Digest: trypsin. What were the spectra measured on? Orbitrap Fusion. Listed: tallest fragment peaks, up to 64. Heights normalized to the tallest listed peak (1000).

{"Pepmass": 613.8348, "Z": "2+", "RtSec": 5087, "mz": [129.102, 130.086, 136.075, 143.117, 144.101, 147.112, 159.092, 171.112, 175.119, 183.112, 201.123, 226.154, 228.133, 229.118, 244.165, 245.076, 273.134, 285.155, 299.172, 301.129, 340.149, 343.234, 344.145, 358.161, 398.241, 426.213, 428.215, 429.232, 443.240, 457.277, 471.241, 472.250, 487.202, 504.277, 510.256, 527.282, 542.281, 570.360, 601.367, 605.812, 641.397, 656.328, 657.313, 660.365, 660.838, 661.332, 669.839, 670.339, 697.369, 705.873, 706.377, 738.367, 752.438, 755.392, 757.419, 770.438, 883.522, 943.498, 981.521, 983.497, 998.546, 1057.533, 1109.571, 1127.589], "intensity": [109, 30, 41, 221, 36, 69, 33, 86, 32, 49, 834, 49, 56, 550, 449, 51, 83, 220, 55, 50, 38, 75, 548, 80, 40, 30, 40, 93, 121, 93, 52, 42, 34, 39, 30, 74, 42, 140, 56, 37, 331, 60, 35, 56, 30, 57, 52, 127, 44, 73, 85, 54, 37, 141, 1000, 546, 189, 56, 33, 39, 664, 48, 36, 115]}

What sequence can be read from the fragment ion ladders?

With a charge of 2+, the precursor at m/z 613.8348 amounts to 1225.655 Da as a neutral molecule.

y-ion series, C-terminus onward, starting at 19.018 (water plus a proton):
y1 147.112: +128.094 = K
y2 244.165: +97.053 = P
y3 343.234: +99.069 = V
y4 457.277: +114.043 = N
y5 570.360: +113.083 = L/I
y6 641.397: +71.037 = A
y7 770.438: +129.041 = E
y8 883.522: +113.084 = L/I
y9 998.546: +115.024 = D
y10 1127.589: +129.043 = E
From the final y ion to the whole peptide (MH+): 99.07 = V

b ions, from the N-terminus, starting at a proton (1.007):
b2 229.118: +228.111 = perhaps D + L/I, or E + V, or M + P (order unknown)
b3 344.145: +115.027 = D
b(n) 657.313: +313.168 = an open gap
b(n) 983.497: +326.184 = an open gap
Remaining mass between the last b ion and MH+ - H2O: 225.15 = perhaps K + P (order unknown)

Match = VEDIEALNVPK, mass (calc.) = 1225.655 Da. The steps do not tell L from I, so the letters chosen there are not shown by the ladders.

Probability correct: 99%
Matched peaks: y1 = 147.11 | y2 = 244.17 | y3 = 343.23 | y4 = 457.28 | y5 = 570.36 | y6 = 641.40 | y7 = 770.44 | y8 = 883.52 | y9 = 998.55 | y10 = 1127.59 | b2 = 229.12 | b3 = 344.15 | b6 = 657.31 | b9 = 983.50 | y1-H2O = 129.10 | y1-NH3 = 130.09 | y2-H2O = 226.15 | y9-NH3 = 981.52 | y10-H2O = 1109.57 | a2 = 201.12 | int. LN = 228.13 | int. ED = 245.08 | int. ALN = 299.17 | int. EDI-H2O = 340.15 | int. EDI = 358.16 | int. ALNV = 398.24 | int. EALN = 428.22 | int. EDIE = 487.20